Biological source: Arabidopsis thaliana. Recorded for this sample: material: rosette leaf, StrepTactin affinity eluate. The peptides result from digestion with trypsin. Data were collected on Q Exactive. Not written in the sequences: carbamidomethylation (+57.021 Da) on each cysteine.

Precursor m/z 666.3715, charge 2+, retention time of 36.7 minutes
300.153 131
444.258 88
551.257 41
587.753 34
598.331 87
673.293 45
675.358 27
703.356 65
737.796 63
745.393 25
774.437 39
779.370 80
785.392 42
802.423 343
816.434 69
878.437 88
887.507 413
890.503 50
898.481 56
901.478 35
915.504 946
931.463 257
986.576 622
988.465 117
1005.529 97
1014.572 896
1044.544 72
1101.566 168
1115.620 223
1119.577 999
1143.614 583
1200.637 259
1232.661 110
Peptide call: VINDRFGIVEGL
Reliability: 0.99
Modified residues: none
Calculated mass: 1330.7245 Da
Precursor error: +3.0 ppm
Intensity explained: 84%
Bond coverage: 11 of 11
Precursor neutral mass: 1330.728 Da
Termini: one end was not made by the enzyme
Fragment assignments: y(3)-H2O 300.153; b(5) 598.331; b(6) 745.393; b(7)-NH3 785.392; b(7) 802.423; a(8) 887.507; y(8) 890.503; b(8)-NH3 898.481; b(8) 915.504; a(9) 986.576; y(9) 1005.529; b(9) 1014.572; y(10)-H2O 1101.566; a(10) 1115.620; y(10) 1119.577; b(10) 1143.614; b(11) 1200.637; y(11) 1232.661